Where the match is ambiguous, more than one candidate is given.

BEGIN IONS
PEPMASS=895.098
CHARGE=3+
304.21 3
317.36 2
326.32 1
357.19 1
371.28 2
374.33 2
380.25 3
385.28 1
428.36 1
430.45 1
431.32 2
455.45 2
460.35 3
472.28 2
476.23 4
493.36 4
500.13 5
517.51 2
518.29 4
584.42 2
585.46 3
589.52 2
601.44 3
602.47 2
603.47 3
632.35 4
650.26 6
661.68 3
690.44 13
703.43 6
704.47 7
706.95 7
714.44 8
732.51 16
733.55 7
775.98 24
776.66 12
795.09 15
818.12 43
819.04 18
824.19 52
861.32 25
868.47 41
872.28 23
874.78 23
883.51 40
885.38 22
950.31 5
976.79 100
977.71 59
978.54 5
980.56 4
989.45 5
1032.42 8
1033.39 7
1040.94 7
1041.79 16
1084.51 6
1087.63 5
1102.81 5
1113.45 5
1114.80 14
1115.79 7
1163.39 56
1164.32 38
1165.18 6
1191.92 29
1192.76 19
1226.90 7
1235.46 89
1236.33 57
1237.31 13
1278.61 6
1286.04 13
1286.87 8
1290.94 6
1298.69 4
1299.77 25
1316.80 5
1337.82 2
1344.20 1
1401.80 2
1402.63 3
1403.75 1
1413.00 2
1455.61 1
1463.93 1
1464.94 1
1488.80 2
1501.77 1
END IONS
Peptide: unassigned

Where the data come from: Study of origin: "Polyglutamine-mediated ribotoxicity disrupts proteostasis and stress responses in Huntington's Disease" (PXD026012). Organisms in this study: Homo sapiens and Mus musculus. The study asks how polyglutamine-expanded huntingtin disrupts translation, leading to ribosome pausing, collisions and eIF5A depletion in Huntington's disease models. Proteomics was done on isolated polysomes, including RNase-digested polysomes, and on detergent-resistant aggregate fractions from HD mouse brain and cultured cells. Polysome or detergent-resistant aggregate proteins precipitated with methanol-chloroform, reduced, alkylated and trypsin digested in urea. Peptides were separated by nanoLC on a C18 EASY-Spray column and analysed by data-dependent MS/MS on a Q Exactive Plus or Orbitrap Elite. Recorded for this sample: method: CID, ion trap MS/MS peak list (MaxQuant). Proteolytic enzyme: trypsin. Fragment tolerance: 0.5 m/z.